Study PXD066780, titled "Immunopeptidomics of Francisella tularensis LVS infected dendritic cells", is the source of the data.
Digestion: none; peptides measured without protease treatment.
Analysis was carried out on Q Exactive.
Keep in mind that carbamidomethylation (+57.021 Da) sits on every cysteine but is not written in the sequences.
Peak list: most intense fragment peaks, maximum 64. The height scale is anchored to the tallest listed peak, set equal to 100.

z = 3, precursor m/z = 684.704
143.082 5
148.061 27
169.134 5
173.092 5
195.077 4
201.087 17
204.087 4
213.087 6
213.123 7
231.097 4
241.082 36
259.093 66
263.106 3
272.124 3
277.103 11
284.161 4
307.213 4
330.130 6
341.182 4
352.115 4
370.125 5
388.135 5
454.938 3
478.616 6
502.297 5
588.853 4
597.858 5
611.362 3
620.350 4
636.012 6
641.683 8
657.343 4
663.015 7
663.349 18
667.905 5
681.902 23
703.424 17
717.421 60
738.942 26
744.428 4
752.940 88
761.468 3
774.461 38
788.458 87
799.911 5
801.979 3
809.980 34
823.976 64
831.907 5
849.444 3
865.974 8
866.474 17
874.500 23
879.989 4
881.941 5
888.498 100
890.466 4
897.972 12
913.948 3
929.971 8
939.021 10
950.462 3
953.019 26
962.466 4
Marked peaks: b(19)++ (888.498), b(16)++ (752.940), b(17)++ (788.458), y(2)-H2O+ (259.093), b(18)++ (823.976), b(15)++ (717.421), y(1)+ (148.061), b(20)++ (953.019), b(14)++ (681.902), internal-AE (201.087), y(2)+ (277.103), b(2)+ (213.123), internal-AEE (330.130), y(3)-H2O+ (388.135), internal-AT (173.092), internal-AA (143.082), b(12)++ (597.858), b(12)-H2O++ (588.853), b(19)-NH3++ (879.989), b(4)+ (341.182), b(16)-NH3++ (744.428), b(3)+ (284.161), internal-AAE (272.124)
Sequences that fit: {"[Acetyl]-AVAGAKRRAVATPAAAAAEEE": "very likely"}
Mods: acetylation on the N-terminus
Chemical formula: C86H146N28O30
Cleavages seen: 11 of 20
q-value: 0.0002
From protein: Large neutral amino acids transporter small subunit 1 (Slc7a5, Q9Z127)
Position in protein: 2-22
Protein's organism: Mus musculus